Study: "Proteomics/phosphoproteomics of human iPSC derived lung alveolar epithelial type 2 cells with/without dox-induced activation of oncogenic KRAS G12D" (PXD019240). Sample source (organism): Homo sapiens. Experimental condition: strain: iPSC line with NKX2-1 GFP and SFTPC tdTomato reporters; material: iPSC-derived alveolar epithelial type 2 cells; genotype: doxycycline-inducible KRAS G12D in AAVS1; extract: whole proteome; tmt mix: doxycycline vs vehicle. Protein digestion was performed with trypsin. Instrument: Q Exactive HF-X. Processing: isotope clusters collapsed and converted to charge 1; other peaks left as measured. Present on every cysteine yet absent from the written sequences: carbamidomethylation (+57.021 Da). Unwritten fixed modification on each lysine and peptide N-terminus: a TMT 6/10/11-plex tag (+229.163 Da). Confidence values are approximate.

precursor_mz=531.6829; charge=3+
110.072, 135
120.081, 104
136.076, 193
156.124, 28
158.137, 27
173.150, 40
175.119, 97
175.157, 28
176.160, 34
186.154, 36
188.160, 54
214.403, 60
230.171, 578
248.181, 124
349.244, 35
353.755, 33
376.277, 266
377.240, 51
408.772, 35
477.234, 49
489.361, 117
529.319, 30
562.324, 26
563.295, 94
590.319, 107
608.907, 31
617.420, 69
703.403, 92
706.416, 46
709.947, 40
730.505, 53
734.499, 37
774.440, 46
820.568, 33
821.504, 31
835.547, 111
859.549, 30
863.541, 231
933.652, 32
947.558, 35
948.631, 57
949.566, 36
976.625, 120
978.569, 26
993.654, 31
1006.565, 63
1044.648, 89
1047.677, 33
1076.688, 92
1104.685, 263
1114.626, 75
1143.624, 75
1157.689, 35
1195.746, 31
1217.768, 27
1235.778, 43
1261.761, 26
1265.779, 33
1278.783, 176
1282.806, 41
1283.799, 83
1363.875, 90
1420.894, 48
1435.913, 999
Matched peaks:
- y1, 376.277
- y2, 489.361
- y3, 617.420
- y4, 730.505
- y5, 859.549
- y6++, 608.907
- b1, 377.240
- b2, 734.499
- b3, 863.541
- b4, 976.625
- b5, 1104.685
- b6, 1217.768
- a1, 349.244
- a3, 835.547
- a4, 948.631
- a5, 1076.688
- imm(F), 120.081
- cleaved tag, 230.171
Interpretation: FKELQIK (confident)
Modified residues: only the fixed ones
Molecular formula: C67[13C]12H132N13[15N]3O17
Calculated monoisotopic mass: 1592.0270 Da
Explained intensity: 39%
Cleavages seen: 6 of 6
Precursor neutral mass: 1592.027 Da